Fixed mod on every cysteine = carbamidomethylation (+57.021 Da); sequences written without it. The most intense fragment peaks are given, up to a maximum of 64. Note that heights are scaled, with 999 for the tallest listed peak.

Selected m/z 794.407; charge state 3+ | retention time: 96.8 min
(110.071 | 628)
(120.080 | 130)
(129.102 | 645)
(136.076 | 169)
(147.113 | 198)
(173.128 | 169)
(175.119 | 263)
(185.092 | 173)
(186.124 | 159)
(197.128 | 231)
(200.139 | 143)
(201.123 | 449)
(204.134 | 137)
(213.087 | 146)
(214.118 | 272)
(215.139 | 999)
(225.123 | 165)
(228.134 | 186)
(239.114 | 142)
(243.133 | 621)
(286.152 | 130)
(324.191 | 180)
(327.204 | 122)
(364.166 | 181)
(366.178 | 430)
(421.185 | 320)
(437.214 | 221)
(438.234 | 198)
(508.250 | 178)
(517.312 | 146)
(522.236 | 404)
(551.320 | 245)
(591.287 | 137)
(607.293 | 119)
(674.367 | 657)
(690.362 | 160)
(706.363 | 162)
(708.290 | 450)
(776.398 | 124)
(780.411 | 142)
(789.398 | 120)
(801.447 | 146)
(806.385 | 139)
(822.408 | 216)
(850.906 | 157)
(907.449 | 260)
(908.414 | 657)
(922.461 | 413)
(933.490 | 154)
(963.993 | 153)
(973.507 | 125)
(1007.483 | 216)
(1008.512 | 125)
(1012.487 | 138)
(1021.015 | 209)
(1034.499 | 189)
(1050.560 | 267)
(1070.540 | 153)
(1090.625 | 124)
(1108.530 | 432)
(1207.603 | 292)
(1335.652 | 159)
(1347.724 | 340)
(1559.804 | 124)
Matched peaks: 110.07 immonium H, 120.08 immonium F, 175.12 y1, 186.12 y3-H2O^2, 201.12 a2, 366.18 b3, 437.21 b4, 508.25 b5, 517.31 y5, 591.29 b6-H2O, 674.37 y12^2, 690.36 b7-H2O, 776.40 y7-NH3, 780.41 y14^2, 822.41 b8, 922.46 y8, 963.99 y18-H2O^2, 1008.51 y19^2, 1034.50 b10, 1050.56 y9, 1347.72 y12, 1559.80 y14
Best hit: DLHAATVNPDPSLKEFEGATLR [probable, 90%]
Modifications: none
Formula: C104H165N29O35
Monoisotopic mass: 2380.2023 Da
Protein: Amyloid beta precursor protein binding family B member 2 (Apbb2, Q9DBR4)
Position in protein: 369-390
Organism: Mus musculus
Measured neutral mass: 2380.199 Da
Residues whose order the peaks leave open: D1-H3, T6-N8, P9-D10, P11-L13, E15-E17, G18-L21

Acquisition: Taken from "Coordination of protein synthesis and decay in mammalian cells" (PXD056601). The sample was sourced from Mus musculus. Proteins were subjected to digestion with trypsin. The spectra come from Orbitrap Exploris 480, and fragmentation was by HCD.